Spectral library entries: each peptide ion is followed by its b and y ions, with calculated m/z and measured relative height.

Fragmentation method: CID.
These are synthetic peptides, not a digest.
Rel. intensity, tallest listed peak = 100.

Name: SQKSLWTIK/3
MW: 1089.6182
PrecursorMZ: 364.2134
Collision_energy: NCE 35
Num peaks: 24
147.113 28 y1
172.600 1 b3^2
181.126 13 y3^2
216.098 26 b2
216.116 26 b4^2
260.197 14 y2
272.658 14 b5^2
274.166 38 y4^2
330.708 3 y5^2
344.193 14 b3
361.245 2 y3
365.698 1 b6^2
374.224 1 y6^2
416.222 6 b7^2
431.225 7 b4
438.271 100 y7^2
472.764 42 b8^2
502.300 11 y8^2
544.309 22 b5
547.324 58 y4
660.408 2 y5
730.388 3 b6
747.440 3 y6
831.436 2 b7

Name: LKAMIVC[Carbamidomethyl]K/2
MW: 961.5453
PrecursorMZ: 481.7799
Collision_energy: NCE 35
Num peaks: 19
147.113 1 y1
242.186 18 b2
260.152 1 y4^2
279.178 1 b5^2
307.143 5 y2
313.223 4 b3
328.712 1 b6^2
361.190 1 y6^2
406.212 7 y3
408.727 1 b7^2
425.238 21 y7^2
444.264 3 b4
519.296 7 y4
557.348 4 b5
650.336 16 y5
656.416 4 b6
721.374 100 y6
816.447 4 b7
849.469 2 y7

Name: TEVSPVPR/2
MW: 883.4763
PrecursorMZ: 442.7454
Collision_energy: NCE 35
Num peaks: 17
175.119 1 y1
231.098 66 b2
234.650 3 y4^2
272.172 7 y2
278.166 1 y5^2
327.700 3 y6^2
330.166 25 b3
371.240 1 y3
392.222 1 y7^2
417.198 17 b4
468.293 36 y4
514.251 1 b5
555.325 61 y5
613.319 4 b6
654.393 100 y6
710.372 1 b7
783.436 1 y7

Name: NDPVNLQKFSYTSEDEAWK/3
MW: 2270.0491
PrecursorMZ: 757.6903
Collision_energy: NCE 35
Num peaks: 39
230.077 4 b2
267.140 1 y4^2
327.130 3 b3
333.192 3 y2
389.174 1 y6^2
404.229 3 y3
426.198 3 b4
483.214 4 y8^2
528.777 8 b9^2
533.272 5 y4
540.241 5 b5
564.746 4 y9^2
572.293 8 b10^2
608.262 4 y10^2
648.299 15 y5
653.325 19 b6
653.825 19 b11^2
681.796 100 y11^2
704.349 22 b12^2
747.865 13 b13^2
777.341 18 y6
781.384 12 b7
809.873 7 y13^2
812.386 6 b14^2
864.373 38 y7
869.900 6 b15^2
909.479 4 b8
923.436 26 y15^2
934.421 6 b16^2
965.421 37 y8
1021.497 87 y17^2
1056.547 5 b9
1079.010 3 y18^2
1128.484 13 y9
1143.579 5 b10
1215.516 7 y10
1306.643 1 b11
1362.585 1 y11
1938.872 1 b17

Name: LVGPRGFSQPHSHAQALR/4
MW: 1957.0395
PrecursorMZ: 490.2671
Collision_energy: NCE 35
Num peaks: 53
175.119 11 y1
180.124 1 y3^2
213.160 32 b2
232.470 1 y6^3
244.153 21 y4^2
261.480 6 y7^3
262.171 4 b5^2
270.181 9 b3
279.672 9 y5^2
288.203 11 y2
339.518 13 y9^3
348.201 10 y6^2
359.240 19 y3
364.216 4 b7^2
367.234 7 b4
382.204 15 y10^3
391.717 15 y7^2
392.881 15 b11^3
411.215 16 y11^3
460.237 17 y12^3
460.246 17 y8^2
467.578 19 b13^3
471.761 81 b9^2
479.244 30 y13^3
487.299 1 y4
508.773 86 y9^2
520.288 18 b10^2
523.335 12 b5
531.278 9 y14^3
533.943 14 b15^3
557.622 15 b16^3
558.336 26 y5
563.629 30 y15^3
572.802 65 y10^2
580.357 40 b6
595.317 44 b17^3
615.659 100 y17^3
616.318 57 y11^2
632.333 13 b12^2
689.852 6 y12^2
695.395 9 y6
700.863 14 b13^2
718.363 8 y13^2
727.425 4 b7
736.381 31 b14^2
782.427 6 y7
796.414 11 y14^2
800.411 12 b15^2
814.457 11 b8
919.486 1 y8
942.516 3 b9
1016.538 1 y9
1176.627 1 b11